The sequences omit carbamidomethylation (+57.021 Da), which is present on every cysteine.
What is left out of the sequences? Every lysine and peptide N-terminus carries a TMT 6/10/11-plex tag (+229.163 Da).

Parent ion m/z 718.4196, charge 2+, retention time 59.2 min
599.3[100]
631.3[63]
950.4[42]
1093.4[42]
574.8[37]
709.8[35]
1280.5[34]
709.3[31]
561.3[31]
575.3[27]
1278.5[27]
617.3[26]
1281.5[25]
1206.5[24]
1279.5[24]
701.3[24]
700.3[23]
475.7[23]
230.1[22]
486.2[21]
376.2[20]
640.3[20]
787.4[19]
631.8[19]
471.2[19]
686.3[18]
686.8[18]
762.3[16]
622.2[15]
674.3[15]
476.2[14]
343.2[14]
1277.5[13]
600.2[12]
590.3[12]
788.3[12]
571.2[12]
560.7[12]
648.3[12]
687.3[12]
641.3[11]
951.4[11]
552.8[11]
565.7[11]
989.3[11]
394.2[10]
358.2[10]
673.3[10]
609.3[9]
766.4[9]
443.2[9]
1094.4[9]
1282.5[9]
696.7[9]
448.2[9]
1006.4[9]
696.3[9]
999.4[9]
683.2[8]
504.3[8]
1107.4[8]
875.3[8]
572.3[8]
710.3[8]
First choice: SMSLNIGGAK
ID confidence: 0.99
Formula: C56[13C]8H112N14[15N]2O18S | Monoisotopic mass: 1434.8270 Da | Precursor error: -1.7 ppm | Share of listed intensity explained: 14% | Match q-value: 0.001 | Neutral mass: 1434.825 Da | Residues whose order the peaks leave open: S1-M2, S3-L4
Fragment matches: precursor-H2O++ at 709.8, y(4) at 561.3, y(1) at 376.2, b(5) at 762.3, y(5) at 674.3, b(4) at 648.3, b(8) at 989.3, b(2) at 448.2, y(3) at 504.3, b(6) at 875.3

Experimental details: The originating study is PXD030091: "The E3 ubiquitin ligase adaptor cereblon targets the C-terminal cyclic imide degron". The study's record names Homo sapiens and Bos taurus. Recorded for this sample: strain: MM.1S; material: cells. Digestion was done with trypsin. Instrument: Orbitrap Fusion Lumos; fragmentation: CID. Fragment m/z values are accurate only to about 0.5.